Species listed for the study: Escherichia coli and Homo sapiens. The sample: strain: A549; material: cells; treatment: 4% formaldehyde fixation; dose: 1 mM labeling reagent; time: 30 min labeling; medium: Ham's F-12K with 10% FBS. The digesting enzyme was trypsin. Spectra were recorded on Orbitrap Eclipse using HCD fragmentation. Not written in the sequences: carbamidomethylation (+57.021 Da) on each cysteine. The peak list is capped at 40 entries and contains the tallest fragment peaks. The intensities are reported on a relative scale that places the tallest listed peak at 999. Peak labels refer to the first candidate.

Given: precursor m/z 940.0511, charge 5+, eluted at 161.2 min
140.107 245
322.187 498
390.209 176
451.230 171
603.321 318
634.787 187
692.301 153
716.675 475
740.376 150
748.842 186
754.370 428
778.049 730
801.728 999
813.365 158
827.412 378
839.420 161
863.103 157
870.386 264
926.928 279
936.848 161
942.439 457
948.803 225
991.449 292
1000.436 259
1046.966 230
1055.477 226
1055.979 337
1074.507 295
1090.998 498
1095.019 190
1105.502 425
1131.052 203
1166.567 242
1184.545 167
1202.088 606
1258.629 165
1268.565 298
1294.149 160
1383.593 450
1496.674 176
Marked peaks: b2+ (322.19) | y3+ (390.21) | b3+ (451.23) | y5+ (603.32) | y10++ (634.79) | y11++ (692.30) | b18+++ (716.68) | y6+ (740.38) | y12++ (748.84) | b19+++ (754.37) | b20+++ (778.05) | b21+++ (801.73) | y13++ (813.37) | y7+ (827.41) | b22+++ (839.42) | b23+++ (863.10) | y14++ (870.39) | y15++ (926.93) | y8+ (942.44) | b25+++ (948.80) | y16++ (991.45) | b8+ (1000.44) | y17-NH3++ (1046.97) | y17++ (1055.48) | y17++ M+1 (1055.98) | b18++ (1074.51) | y18++ (1091.00) | y9+ (1105.50) | b19++ (1131.05) | b20++ (1166.57) | b21++ (1202.09) | b22++ (1258.63) | y10+ (1268.57) | b23++ (1294.15) | y11+ (1383.59) | y12+ (1496.67)
Peptide call: [Propionyl]-KHEAFESDLAAHQDRVEQIAAIAQELNELDYYDSHNVNTR (75%); else K[Propionyl]HEAFESDLAAHQDRVEQIAAIAQELNELDYYDSHNVNTR (15%)
Same sequence; the site is what is uncertain.